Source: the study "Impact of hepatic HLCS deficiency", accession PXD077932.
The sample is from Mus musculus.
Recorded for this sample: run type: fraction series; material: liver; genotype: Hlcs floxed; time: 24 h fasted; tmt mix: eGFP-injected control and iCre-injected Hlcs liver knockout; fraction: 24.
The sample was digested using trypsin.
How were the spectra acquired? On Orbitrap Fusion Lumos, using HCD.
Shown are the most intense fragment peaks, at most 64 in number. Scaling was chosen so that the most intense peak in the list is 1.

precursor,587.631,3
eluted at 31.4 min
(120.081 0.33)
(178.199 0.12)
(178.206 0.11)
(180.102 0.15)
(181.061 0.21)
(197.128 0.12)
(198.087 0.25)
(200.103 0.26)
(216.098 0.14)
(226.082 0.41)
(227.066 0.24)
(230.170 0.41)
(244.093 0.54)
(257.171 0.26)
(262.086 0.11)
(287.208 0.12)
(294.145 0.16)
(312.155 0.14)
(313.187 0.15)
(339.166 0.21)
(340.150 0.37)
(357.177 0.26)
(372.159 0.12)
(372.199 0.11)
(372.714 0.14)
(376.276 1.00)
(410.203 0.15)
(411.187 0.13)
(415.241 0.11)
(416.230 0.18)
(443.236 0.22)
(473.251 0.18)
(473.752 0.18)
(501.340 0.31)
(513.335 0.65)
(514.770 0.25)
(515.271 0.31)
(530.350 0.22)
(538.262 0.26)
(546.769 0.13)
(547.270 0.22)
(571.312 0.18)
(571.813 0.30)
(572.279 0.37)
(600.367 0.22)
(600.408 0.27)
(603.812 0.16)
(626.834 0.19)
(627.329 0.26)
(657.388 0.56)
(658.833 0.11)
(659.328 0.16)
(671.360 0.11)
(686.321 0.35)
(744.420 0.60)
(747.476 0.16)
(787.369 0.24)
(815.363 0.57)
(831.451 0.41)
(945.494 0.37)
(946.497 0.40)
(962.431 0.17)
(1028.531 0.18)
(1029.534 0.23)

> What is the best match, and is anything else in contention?
- QDLAQLM[Oxidation]NSSGSHK[TMT6plex] (0.99)

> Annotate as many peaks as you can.
internal AQ at 200.103, a2 at 216.098, b2-H2O at 226.082, b2-NH3 at 227.066, whole tag at 230.170, b2 at 244.093, y2++ at 257.171, internal M[Oxidation]N at 262.086, internal LAQ at 313.187, b3-H2O at 339.166, b3-NH3 at 340.150, b3 at 357.177, y5++ at 372.714, y1 at 376.276, b4-H2O at 410.203, b4-NH3 at 411.187, y6++ at 416.230, y7++ at 473.251, y7++ M+1 at 473.752, y2 at 513.335, y8-CH4SO++ at 514.770, y8-CH4SO++ M+1 at 515.271, b5-H2O at 538.262, y8++ at 546.769, y3 at 600.367, y4 at 657.388, y10-NH3++ at 658.833, y10-NH3++ M+1 at 659.328, y5 at 744.420, y6 at 831.451, y7 at 945.494, y7 M+1 at 946.497, y8-CH4SO at 1028.531